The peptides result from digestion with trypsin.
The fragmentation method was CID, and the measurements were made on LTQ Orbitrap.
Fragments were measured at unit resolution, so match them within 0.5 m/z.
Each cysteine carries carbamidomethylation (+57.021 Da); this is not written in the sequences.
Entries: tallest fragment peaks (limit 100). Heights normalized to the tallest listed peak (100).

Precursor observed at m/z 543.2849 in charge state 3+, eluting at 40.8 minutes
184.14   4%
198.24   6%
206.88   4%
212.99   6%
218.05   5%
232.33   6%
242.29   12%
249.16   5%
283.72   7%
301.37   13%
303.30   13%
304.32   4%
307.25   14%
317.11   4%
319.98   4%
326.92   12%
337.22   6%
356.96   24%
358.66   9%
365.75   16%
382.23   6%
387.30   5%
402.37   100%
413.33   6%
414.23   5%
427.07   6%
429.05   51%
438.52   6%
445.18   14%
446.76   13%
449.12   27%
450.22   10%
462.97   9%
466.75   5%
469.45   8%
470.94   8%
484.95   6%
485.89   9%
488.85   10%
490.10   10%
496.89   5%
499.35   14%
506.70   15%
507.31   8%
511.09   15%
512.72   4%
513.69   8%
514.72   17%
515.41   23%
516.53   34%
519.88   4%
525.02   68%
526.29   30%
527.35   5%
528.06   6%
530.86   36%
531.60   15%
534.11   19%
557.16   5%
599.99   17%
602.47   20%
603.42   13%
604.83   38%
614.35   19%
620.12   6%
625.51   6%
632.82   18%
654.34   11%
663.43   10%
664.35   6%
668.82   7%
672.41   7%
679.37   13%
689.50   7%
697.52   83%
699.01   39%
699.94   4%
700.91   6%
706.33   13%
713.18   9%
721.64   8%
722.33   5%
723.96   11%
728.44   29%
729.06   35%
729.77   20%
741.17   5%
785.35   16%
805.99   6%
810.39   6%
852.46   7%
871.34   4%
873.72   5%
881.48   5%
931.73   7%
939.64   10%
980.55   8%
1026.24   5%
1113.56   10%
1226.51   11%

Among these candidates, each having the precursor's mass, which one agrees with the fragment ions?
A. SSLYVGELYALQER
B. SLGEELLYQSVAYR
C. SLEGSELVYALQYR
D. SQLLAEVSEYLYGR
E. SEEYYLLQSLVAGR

E

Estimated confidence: 99%
Peak annotations: 232.33 -> y2, 303.30 -> y3, 402.37 -> y4, 515.41 -> y5, 602.47 -> y6, 365.75 -> y7^2+, 706.33 -> y12^2+, 672.41 -> b5, 785.35 -> b6, 513.69 -> b8^2+, 1113.56 -> b9, 1226.51 -> b10, 663.43 -> b11^2+, 699.01 -> b12^2+, 356.96 -> y7-18^2+, 697.52 -> y12-18^2+, 604.83 -> b10-18^2+, 654.34 -> b5-18 or b11-18^2+